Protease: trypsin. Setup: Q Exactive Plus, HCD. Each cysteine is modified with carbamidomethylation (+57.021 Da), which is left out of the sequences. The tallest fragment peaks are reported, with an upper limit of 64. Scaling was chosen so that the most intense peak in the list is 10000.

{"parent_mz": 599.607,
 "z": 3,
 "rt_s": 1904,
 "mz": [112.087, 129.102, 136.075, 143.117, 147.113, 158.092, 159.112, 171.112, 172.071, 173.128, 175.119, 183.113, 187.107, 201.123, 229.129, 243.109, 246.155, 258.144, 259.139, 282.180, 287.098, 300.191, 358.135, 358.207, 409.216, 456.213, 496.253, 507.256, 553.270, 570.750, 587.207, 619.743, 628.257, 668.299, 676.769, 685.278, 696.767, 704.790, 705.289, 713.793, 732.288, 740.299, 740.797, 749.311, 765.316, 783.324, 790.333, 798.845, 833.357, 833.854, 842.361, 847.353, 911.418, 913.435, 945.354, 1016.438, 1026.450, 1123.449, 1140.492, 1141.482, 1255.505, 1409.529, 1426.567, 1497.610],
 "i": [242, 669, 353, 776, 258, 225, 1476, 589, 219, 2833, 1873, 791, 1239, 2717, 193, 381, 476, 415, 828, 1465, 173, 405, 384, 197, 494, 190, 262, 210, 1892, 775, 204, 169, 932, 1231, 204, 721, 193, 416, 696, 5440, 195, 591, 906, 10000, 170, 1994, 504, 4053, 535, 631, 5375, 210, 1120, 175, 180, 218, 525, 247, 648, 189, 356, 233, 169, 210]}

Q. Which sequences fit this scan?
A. {"ISVAGNDNDKDDGSYAR": "99%"}

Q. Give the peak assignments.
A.
- Imm-R-NH3, 112.087
- Imm-Y, 136.075
- int VA-CO, 143.117
- y1-NH3, 158.092
- int SV-CO, 159.112
- int VA, 171.112
- int GN, 172.071
- a2, 173.128
- y1, 175.119
- b2-H2O, 183.113
- int SV, 187.107
- b2, 201.123
- y2-NH3, 229.129
- int AGN, 243.109
- y2, 246.155
- int SVA, 258.144
- b3-H2O, 282.180
- int GND, 287.098
- b3, 300.191
- int AGND, 358.135
- y3, 409.216
- y8++, 456.213
- y4, 496.253
- y5, 553.270
- y10++, 570.750
- y11-NH3++, 619.743
- y11++, 628.257
- y6, 668.299
- y12-NH3++, 676.769
- y12++, 685.278
- y13-H2O++, 704.790
- y13-NH3++, 705.289
- y13++, 713.793
- y14-H2O++, 740.299
- y14-NH3++, 740.797
- y14++, 749.311
- y7-H2O, 765.316
- y7, 783.324
- y15-NH3++, 790.333
- y15++, 798.845
- y16-H2O++, 833.357
- y16-NH3++, 833.854
- y16++, 842.361
- y8, 911.418
- y9, 1026.450
- y10-NH3, 1123.449
- y10, 1140.492
- y11, 1255.505
- y13, 1426.567
- y14, 1497.610

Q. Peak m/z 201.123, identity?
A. m/z 201.123 corresponds to b2, i.e. the first 2 residues (IS), charge 1+.

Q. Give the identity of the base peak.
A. The peak at m/z 749.311 comes from y14++, that is, the last 14 residues (AGNDNDKDDGSYAR), charge 2+.

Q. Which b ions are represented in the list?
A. b2 and b3.

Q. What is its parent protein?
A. HTH OST-type domain-containing protein (AXG93_961s1250, A0A176VRC5), residues 381 to 397; number of other genes with the same peptide: 1.